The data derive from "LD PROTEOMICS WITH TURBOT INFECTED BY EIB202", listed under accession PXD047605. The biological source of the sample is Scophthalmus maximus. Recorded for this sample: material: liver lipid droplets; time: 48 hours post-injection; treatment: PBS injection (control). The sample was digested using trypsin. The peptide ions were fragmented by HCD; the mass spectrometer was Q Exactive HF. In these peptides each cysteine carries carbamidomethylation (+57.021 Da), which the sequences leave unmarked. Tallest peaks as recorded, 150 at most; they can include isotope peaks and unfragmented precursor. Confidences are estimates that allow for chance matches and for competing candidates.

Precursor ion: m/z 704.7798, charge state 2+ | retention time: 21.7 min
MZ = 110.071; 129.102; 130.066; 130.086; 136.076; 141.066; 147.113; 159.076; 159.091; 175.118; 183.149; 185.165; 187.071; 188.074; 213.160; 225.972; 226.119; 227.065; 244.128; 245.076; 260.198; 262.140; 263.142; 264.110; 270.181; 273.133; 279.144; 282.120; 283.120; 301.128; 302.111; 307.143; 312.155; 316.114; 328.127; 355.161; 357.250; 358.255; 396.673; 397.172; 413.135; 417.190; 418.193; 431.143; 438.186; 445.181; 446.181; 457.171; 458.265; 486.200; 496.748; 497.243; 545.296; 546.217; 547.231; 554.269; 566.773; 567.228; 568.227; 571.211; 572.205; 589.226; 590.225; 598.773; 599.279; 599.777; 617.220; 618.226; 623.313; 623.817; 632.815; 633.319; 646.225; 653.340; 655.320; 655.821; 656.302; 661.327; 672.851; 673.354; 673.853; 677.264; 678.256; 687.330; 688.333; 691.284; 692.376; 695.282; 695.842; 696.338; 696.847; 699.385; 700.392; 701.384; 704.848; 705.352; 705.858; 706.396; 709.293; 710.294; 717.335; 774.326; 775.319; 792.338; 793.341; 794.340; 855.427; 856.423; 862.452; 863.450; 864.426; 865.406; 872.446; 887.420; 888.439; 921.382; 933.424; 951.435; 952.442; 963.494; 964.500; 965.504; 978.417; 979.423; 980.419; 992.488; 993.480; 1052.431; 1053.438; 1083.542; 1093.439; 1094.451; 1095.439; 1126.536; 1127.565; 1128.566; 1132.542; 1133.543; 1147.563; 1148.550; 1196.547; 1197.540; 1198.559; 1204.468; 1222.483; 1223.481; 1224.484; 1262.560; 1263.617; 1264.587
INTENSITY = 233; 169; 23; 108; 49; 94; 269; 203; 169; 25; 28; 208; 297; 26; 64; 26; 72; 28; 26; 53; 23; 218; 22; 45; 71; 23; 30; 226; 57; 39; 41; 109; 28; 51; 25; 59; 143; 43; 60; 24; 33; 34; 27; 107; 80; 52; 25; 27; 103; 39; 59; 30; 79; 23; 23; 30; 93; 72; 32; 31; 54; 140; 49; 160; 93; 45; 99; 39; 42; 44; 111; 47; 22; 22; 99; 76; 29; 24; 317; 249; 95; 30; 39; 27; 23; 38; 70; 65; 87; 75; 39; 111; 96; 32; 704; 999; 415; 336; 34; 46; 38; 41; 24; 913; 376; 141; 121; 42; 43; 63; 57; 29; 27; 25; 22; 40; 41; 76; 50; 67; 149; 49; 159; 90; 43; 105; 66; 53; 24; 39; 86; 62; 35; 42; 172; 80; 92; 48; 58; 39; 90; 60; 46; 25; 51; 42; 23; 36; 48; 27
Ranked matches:
- GEEDWPQEMCK | confident
Modifications: only the fixed ones; Molecular formula: C58H85N15O22S2; Mass error: +1.1 ppm; Intensity explained: 32%; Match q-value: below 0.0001; Order not shown by the fragments: G1-E2
Peak identities: 129.102 = y1-H2O; 130.086 = y1-NH3; 147.113 = y1; 159.076 = a2; 159.091 = immonium W; 187.071 = b2; 188.074 = b2 iso1; 307.143 = y2; 316.114 = b3; 355.161 = int. PQE; 396.673 = y6++; 397.172 = y6++ iso1; 413.135 = b4-H2O; 431.143 = b4; 438.186 = y3; 486.200 = int. PQEM; 547.231 = y8++; 567.228 = y4; 568.227 = y4 iso1; 589.226 = a5; 590.225 = a5 iso1; 617.220 = b5; 618.226 = b5 iso1; 678.256 = y5-NH3; 695.282 = y5; 774.326 = y6-H2O; 792.338 = y6; 793.341 = y6 iso1; 794.340 = y6 iso2; 978.417 = y7; 979.423 = y7 iso1; 980.419 = y7 iso2; 1093.439 = y8; 1094.451 = y8 iso1; 1204.468 = y9-H2O; 1222.483 = y9; 1223.481 = y9 iso1; 1224.484 = y9 iso2